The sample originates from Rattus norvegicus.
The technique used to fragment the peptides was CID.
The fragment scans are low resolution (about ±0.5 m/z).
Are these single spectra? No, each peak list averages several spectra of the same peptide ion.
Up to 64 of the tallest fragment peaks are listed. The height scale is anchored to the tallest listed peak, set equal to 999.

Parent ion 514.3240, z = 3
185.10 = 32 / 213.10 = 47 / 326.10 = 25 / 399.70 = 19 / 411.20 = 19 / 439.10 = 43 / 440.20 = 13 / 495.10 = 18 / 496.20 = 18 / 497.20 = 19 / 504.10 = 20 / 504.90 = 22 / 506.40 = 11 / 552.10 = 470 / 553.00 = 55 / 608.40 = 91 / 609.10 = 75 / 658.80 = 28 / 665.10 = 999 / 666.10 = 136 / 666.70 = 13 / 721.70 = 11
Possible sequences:
1. VILIPVGIGPHANLK, high, 90%
Matched intensity: 79%
Species: Rattus norvegicus
Annotated peaks:
552.10 y11++
608.40 y12++
665.10 y13++
213.10 b2+
326.10 b3+
439.10 b4+
185.10 a2+
440.20 b4+ isotope